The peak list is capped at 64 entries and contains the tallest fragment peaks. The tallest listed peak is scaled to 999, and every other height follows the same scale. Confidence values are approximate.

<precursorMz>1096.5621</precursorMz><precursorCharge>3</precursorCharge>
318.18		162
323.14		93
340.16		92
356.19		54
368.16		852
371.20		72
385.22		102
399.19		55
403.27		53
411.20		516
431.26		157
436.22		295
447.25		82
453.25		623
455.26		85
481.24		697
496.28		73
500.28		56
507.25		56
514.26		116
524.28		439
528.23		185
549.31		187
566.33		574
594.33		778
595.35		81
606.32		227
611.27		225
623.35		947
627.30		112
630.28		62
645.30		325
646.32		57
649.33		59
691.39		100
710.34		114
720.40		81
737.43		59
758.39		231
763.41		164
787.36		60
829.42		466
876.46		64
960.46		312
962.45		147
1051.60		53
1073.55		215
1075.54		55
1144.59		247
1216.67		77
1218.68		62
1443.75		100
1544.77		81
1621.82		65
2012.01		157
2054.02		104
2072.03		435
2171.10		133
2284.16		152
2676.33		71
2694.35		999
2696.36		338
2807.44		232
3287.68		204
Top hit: YGFILPANQIVPTAEETWLALMAIMEHTK
Certainty: confident
PTMs: none
Chemical formula: C152H235N35O42S2
Bonds covered: 18 of 28
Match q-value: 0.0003
Observed mass: 3286.664 Da
Residues the ladder does not order: Y1-F3, A7-N8, P12-E16, W18-L19, H27-K29
Peak identities:
318.18		162 "int GFI"
323.14		93 "unknown"
340.16		92 "a_3"
356.19		54 "int NQI"
368.16		852 "b_3"
371.20		72 "unknown"
385.22		102 "y_3"
399.19		55 "int PTAE"
403.27		53 "unknown"
411.20		516 "int PANQ"
431.26		157 "int GFIL"
436.22		295 "unknown"
447.25		82 "unknown"
453.25		623 "a_4"
455.26		85 "unknown"
481.24		697 "b_4"
496.28		73 "unknown"
500.28		56 "unknown"
507.25		56 "unknown"
514.26		116 "y_4"
524.28		439 "int PANQI"
528.23		185 "int PTAEE"
549.31		187 "unknown"
566.33		574 "a_5"
594.33		778 "b_5"
595.35		81 "unknown"
606.32		227 "unknown"
611.27		225 "unknown"
623.35		947 "int PANQIV"
627.30		112 "y_5-H2O"
630.28		62 "unknown"
645.30		325 "y_5"
646.32		57 "unknown"
649.33		59 "unknown"
691.39		100 "b_6"
710.34		114 "unknown"
720.40		81 "unknown"
737.43		59 "unknown"
758.39		231 "y_6"
763.41		164 "unknown"
787.36		60 "unknown"
829.42		466 "y_7"
876.46		64 "b_8"
960.46		312 "y_8"
962.45		147 "unknown"
1051.60		53 "unknown"
1073.55		215 "y_9"
1075.54		55 "unknown"
1144.59		247 "y_10"
1216.67		77 "b_11"
1218.68		62 "unknown"
1443.75		100 "y_12"
1544.77		81 "y_13"
1621.82		65 "unknown"
2012.01		157 "unknown"
2054.02		104 "y_18-H2O"
2072.03		435 "y_18"
2171.10		133 "y_19"
2284.16		152 "y_20"
2676.33		71 "y_24-H2O"
2694.35		999 "y_24"
2696.36		338 "unknown"
2807.44		232 "y_25"
3287.68		204 "precursor"

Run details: Sample conditions: extract: PBS wash with protease inhibitors. The proteins had been digested by trypsin. Which instrument? timsTOF Pro.